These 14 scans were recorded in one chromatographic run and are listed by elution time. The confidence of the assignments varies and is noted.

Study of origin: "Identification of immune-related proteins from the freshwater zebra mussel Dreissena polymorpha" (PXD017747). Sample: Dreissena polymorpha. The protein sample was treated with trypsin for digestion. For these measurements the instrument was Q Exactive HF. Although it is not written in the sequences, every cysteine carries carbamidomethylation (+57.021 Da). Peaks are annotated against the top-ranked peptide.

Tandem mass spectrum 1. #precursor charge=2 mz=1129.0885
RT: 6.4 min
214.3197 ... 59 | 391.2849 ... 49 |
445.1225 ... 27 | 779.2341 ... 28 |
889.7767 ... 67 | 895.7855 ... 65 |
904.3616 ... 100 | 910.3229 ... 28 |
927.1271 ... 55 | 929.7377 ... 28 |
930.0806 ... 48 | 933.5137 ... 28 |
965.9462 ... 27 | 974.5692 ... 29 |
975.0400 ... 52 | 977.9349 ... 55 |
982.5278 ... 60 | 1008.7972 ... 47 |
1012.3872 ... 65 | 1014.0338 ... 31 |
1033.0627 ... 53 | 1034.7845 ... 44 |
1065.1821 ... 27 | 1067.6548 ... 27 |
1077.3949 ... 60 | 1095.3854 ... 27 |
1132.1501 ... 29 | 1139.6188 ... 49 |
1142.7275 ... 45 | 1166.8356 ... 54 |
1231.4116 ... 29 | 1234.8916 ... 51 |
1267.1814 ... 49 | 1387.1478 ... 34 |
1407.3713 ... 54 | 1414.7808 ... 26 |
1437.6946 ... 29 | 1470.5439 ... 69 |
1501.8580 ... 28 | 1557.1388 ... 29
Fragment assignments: none made
Suggested sequence: no confident match

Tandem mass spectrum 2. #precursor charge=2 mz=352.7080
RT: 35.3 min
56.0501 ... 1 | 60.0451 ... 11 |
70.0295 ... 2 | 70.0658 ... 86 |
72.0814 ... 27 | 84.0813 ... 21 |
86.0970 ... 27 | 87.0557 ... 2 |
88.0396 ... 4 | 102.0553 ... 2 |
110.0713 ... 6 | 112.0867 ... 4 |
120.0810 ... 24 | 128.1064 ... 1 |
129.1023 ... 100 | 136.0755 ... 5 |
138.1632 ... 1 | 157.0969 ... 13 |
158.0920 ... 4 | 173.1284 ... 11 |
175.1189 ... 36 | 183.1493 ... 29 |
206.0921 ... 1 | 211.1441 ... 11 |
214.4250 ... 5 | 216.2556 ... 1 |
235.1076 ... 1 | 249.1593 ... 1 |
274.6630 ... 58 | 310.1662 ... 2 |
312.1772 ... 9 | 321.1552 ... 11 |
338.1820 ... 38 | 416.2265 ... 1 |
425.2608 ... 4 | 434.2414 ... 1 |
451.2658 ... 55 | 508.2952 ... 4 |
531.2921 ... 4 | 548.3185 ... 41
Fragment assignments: none made
Suggested sequence: no reliable match

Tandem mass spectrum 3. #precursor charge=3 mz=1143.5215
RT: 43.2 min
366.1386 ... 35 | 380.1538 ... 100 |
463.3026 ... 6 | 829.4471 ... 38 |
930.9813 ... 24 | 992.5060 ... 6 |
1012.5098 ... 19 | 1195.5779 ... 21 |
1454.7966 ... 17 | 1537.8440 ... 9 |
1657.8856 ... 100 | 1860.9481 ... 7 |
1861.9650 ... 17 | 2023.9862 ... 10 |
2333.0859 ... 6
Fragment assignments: none made
Suggested sequence: no reliable match

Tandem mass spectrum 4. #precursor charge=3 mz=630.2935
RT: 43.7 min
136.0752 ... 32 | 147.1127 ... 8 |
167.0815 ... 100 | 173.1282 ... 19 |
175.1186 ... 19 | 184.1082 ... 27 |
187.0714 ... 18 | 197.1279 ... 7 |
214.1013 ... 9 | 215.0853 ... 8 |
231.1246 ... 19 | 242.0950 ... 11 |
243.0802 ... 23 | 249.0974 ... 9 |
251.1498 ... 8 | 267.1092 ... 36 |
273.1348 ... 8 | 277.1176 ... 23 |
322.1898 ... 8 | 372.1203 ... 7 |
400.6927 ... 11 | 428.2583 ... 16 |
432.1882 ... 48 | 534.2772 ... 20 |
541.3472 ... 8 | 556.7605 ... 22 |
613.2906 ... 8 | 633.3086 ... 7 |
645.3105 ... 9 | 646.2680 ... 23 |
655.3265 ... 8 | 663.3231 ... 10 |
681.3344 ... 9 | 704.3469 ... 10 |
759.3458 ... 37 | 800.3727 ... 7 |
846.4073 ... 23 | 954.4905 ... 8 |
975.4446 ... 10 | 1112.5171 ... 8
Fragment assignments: none made
Suggested sequence: unassigned

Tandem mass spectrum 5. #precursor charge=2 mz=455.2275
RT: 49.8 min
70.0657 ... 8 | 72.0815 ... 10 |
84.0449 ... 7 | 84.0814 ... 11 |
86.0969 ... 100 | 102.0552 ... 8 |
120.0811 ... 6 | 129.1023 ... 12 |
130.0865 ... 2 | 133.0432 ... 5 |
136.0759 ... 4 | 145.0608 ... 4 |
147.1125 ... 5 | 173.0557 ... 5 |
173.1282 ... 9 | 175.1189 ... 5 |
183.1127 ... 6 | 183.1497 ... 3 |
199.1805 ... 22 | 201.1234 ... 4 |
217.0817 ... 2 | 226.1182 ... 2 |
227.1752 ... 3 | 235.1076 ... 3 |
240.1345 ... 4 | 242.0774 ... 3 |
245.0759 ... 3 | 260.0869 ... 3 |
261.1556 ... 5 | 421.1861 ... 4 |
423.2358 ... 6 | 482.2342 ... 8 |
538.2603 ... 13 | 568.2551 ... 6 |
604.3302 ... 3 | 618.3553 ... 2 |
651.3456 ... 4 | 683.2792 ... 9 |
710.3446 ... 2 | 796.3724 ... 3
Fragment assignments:
| m/z | ion |
|---|---|
| 147.1125 | y(1) |
| 261.1556 | y(2) |
| 421.1861 | y(3) |
| 568.2551 | y(4) |
| 683.2792 | y(5) |
| 796.3724 | y(6) |
| 227.1752 | b(2) |
| 129.1023 | y(1)-H2O |
| 130.0865 | y(1)-NH3 |
| 199.1805 | a(2) |
| 84.0814 | immonium K-NH3 |
| 86.0969 | immonium L/I |
| 120.0811 | immonium F |
| 133.0432 | immonium C(cam) |
Suggested sequence: LLDFCNK
ID confidence: high
Calculated monoisotopic mass: 908.4426 Da
Cleavages seen: 6 of 6
From protein: NADP-dependent oxidoreductase domain-containing protein (DPMN_014309, A0A9D4S3C2)
Apparently also in the isolation window: DGSLDTFR, charge 2, m/z 455.72; its peaks: b(2) 173.0557, y(1) 175.1189, b(3) 260.0869, y(3) 423.2358, y(4) 538.2603, y(5) 651.3456

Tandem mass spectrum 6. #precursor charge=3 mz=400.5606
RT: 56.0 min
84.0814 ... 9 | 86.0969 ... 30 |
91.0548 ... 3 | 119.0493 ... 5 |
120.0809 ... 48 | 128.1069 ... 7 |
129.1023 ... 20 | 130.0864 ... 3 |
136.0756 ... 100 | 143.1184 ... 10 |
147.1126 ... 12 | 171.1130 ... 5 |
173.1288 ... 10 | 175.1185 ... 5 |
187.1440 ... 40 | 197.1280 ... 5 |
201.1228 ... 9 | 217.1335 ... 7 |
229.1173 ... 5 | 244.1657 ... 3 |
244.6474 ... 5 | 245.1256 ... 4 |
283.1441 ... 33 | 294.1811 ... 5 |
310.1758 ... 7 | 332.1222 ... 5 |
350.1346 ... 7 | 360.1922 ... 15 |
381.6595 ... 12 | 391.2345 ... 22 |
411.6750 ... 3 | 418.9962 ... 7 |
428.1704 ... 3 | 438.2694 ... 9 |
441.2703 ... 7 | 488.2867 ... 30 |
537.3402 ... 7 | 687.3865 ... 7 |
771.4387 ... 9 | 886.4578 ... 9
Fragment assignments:
| m/z | ion |
|---|---|
| 147.1126 | y(1) |
| 310.1758 | y(2) |
| 438.2694 | y(3) |
| 537.3402 | y(4) |
| 771.4387 | y(6) |
| 886.4578 | y(7) |
| 201.1228 | b(2) |
| 129.1023 | y(1)-H2O |
| 130.0864 | y(1)-NH3 |
| 173.1288 | a(2) |
| 229.1173 | int(LD) |
| 332.1222 | int(DSF-H2O) |
| 350.1346 | int(DSF) |
| 391.2345 | int(VKY) |
| 84.0814 | immonium K-NH3 |
| 86.0969 | immonium L/I |
| 120.0809 | immonium F |
| 136.0756 | immonium Y |
Suggested sequence: VTLDSFVKYK
ID confidence: very high
Calculated monoisotopic mass: 1198.6598 Da
Cleavages seen: 7 of 9
From protein: Uncharacterized protein (DPMN_108189, A0A9D4QKP6)

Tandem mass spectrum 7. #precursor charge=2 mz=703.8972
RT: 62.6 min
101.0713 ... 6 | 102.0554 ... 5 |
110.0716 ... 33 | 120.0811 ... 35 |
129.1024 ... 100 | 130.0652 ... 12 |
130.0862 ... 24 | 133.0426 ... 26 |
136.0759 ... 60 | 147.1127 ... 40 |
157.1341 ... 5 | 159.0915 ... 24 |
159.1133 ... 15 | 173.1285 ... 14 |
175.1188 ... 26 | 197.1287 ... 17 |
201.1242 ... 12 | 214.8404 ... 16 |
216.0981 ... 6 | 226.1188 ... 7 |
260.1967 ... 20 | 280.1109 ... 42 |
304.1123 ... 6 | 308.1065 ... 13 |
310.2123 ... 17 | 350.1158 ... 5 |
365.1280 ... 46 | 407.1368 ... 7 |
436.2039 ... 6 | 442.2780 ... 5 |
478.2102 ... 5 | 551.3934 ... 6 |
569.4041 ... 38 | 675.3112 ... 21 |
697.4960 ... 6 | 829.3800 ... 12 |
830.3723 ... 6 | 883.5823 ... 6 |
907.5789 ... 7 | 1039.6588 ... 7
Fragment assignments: none made
Suggested sequence: no confident match

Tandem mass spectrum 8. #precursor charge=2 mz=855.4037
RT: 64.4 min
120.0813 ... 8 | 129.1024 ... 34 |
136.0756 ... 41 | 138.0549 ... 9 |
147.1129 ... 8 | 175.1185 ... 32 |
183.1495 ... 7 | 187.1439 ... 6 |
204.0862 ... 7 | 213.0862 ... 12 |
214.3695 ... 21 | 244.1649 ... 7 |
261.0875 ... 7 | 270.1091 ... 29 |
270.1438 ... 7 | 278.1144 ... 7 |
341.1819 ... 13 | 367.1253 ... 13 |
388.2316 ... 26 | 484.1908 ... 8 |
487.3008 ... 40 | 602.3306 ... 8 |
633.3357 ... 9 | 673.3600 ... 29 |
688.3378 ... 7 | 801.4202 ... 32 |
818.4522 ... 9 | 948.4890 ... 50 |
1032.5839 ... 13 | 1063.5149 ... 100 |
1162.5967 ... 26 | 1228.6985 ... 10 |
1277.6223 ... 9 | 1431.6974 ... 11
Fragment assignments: none made
Suggested sequence: not identified

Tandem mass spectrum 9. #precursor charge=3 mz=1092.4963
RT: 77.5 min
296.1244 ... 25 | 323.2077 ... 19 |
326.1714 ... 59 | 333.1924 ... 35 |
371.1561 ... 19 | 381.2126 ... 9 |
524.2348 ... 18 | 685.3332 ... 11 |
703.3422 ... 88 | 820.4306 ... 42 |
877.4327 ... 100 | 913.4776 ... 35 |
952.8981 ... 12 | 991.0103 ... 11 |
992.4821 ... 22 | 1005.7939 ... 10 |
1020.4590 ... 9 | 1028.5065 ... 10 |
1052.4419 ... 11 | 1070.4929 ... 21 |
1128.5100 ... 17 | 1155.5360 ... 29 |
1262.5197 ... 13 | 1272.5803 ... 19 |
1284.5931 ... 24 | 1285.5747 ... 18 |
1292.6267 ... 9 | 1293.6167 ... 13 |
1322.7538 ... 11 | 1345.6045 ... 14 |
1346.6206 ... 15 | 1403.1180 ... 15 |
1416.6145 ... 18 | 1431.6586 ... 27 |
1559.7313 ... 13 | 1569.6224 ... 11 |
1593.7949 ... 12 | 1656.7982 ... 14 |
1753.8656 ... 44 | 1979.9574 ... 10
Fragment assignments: none made
Suggested sequence: not identified

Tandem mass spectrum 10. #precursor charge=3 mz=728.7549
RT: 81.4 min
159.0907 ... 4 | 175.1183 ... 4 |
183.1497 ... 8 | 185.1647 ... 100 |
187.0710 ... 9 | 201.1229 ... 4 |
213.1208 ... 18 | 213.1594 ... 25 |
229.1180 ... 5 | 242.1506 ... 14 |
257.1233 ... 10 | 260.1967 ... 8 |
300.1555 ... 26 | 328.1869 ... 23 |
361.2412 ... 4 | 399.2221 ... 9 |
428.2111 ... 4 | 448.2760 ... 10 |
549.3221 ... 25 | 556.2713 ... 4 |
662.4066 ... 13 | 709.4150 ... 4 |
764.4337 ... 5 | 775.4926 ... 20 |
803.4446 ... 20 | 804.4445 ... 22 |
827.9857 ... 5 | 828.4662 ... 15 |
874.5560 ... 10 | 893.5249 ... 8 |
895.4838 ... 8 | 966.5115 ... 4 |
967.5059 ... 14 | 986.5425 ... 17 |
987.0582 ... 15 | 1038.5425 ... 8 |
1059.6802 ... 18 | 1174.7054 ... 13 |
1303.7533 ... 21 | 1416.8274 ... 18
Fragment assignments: none made
Suggested sequence: no peptide assigned

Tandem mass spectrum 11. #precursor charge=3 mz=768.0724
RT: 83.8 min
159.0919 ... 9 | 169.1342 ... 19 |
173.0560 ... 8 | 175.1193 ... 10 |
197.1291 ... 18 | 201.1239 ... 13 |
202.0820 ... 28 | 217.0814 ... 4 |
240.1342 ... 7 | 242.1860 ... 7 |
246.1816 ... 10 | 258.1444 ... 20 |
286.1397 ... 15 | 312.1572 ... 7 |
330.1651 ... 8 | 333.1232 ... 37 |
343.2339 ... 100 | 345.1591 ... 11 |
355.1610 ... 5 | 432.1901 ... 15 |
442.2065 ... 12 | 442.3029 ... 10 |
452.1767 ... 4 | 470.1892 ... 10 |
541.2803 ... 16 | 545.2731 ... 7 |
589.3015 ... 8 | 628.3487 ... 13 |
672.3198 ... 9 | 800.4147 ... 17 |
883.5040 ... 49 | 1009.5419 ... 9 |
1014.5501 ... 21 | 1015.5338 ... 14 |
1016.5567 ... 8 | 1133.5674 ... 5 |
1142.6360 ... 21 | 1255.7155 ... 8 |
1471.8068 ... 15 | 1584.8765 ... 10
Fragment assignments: none made
Suggested sequence: not identified
A peptide near this m/z would explain some peaks: DGISNMVISEIKMPTGWVPVK, charge 3, m/z 767.74; its peaks: b(2) 173.0560, y(2) 246.1816, b(3) 286.1397, y(3) 343.2339, y(4) 442.3029, y(8) 883.5040, y(9) 1014.5501, y(10) 1142.6360, y(11) 1255.7155, y(13) 1471.8068, y(14) 1584.8765

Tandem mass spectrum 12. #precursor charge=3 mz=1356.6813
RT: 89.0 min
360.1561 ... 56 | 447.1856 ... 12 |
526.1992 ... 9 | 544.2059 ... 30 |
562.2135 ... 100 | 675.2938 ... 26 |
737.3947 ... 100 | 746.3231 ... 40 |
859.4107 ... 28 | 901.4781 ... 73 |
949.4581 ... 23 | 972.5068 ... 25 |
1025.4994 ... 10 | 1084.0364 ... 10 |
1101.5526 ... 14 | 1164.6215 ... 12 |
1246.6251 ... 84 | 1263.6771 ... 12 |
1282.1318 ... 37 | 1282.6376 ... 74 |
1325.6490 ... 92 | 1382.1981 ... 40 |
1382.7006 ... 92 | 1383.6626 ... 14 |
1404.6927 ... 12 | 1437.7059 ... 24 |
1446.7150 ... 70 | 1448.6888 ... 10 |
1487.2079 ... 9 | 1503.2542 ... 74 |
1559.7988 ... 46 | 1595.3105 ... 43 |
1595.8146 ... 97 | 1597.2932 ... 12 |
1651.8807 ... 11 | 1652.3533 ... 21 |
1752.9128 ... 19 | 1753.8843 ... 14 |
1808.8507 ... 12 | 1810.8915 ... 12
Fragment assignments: none made
Suggested sequence: no confident match

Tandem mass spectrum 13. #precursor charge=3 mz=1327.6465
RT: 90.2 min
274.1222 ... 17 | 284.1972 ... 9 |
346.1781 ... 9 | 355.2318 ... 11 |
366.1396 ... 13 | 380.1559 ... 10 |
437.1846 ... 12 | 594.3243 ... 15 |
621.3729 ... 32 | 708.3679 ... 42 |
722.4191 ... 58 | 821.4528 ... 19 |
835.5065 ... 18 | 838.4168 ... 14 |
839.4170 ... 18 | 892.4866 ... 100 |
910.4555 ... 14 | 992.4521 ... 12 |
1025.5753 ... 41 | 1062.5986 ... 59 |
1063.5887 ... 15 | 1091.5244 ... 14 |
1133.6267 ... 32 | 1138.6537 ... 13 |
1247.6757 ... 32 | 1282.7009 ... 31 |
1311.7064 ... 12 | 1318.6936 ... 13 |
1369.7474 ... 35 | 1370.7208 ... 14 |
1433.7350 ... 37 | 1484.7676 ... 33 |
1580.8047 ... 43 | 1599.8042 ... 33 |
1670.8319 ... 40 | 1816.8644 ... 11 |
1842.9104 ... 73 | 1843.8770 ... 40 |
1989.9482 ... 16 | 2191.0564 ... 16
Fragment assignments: none made
Suggested sequence: none found

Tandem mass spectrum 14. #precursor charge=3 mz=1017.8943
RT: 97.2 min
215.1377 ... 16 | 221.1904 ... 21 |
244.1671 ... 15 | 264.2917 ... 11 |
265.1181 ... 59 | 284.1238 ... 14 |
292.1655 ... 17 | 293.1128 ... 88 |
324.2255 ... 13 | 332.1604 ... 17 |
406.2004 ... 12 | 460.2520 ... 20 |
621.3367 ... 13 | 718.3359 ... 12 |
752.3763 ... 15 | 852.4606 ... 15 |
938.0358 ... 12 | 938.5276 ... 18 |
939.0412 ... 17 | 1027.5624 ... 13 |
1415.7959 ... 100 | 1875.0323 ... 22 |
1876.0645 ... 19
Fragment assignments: none made
Suggested sequence: unassigned